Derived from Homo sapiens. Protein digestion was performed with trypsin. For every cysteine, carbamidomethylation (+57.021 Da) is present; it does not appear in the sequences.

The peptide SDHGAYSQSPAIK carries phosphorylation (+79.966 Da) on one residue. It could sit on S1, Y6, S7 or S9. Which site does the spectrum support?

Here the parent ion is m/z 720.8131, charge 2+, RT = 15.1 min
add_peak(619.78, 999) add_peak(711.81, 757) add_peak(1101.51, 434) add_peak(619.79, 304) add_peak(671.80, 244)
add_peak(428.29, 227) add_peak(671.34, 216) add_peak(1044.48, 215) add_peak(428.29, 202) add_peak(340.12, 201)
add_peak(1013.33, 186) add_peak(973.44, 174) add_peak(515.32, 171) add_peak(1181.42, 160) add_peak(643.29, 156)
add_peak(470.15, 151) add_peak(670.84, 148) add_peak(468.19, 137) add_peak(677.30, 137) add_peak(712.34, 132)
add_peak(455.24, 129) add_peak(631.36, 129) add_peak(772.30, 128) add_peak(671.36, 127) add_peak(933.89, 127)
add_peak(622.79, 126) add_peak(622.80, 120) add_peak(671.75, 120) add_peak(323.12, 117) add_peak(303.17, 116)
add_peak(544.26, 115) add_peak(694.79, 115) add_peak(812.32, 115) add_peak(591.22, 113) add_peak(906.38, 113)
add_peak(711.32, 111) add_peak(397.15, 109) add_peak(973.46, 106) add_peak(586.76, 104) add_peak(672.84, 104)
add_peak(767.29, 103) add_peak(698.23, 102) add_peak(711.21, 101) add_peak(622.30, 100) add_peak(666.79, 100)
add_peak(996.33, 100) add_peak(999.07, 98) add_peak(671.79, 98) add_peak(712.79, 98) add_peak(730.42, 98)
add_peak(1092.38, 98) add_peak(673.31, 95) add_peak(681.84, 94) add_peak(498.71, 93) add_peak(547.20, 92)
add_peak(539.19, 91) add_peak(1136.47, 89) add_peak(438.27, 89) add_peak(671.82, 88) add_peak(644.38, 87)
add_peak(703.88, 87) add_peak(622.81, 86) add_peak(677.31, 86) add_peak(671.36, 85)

The site that agrees with b6 at 711.21 and y7 at 730.42 is Y6 and not S7. On the basis of y5 at 515.32, b6 at 711.21 and y7 at 730.42, the site that fits is Y6, not S9. Ion evidence (y11^2+ at 619.78, y9 at 1044.48 and y10 at 1101.51) fits Y6, not S1. Localized to Y6: SDHGAY(+79.97)SQSPAIK.

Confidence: almost certain, 99%
Ions assigned: 340.12 is b3, 397.15 is b4, 428.29 is y4, 468.19 is b5, 515.32 is y5, 547.20 is b10-NH3^2+, 591.22 is b11^2+, 619.78 is y11^2+, 671.82 is parent-H3PO4^2+, 677.30 is y12^2+, 711.21 is b6, 711.81 is parent-H2O^2+, 730.42 is y7, 973.44 is y8, 1013.33 is b9, 1044.48 is y9, 1092.38 is b10-H2O, 1101.51 is y10, 1181.42 is b11